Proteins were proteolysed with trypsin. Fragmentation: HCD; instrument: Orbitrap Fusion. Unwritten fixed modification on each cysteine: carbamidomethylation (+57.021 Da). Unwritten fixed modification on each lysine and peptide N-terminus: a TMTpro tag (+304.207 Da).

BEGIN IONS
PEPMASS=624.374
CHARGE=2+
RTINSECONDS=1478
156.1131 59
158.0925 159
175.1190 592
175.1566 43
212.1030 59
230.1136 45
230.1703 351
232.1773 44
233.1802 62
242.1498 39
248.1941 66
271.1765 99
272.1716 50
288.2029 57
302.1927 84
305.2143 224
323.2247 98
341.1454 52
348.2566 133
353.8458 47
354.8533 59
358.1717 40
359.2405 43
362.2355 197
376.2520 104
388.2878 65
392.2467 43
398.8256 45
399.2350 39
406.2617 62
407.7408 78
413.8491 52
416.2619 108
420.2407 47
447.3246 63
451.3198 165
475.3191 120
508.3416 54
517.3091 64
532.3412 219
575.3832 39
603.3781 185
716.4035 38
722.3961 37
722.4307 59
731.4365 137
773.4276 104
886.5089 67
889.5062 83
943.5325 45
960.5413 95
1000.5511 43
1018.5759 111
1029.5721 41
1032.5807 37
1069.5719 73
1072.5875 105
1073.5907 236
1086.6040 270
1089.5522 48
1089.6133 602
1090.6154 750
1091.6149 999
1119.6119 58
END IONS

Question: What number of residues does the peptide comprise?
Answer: 10 residues long.

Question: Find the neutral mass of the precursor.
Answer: In daltons, 1246.733, from (m/z − 1.00728) × 2.

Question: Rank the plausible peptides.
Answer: GLGAQTGALR
Probability: 99%

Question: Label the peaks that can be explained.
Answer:
175.1190,y1
305.2143,intact tag
532.3412,b3
362.2355,b1
603.3781,b4
158.0925,y1-NH3
731.4365,b5
475.3191,b2
416.2619,y4
773.4276,y8
271.1765,y2-NH3
960.5413,b8
889.5062,b7
886.5089,y9
517.3091,y5
447.3246,a2
212.1030,int TGA-H2O
288.2029,y2
230.1136,int TGA
359.2405,y3
358.1717,int GAQT
242.1498,int LGA
399.2350,y4-NH3
575.3832,a4
716.4035,y7

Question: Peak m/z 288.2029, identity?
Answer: m/z 288.2029 is y2: the last 2 residues (LR), charge 1+.

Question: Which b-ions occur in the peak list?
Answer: b1, b2, b3, b4, b5, b7 and b8.

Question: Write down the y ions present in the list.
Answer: y1, y2, y3, y4, y5, y7, y8 and y9.

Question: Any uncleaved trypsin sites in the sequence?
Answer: Zero missed sites.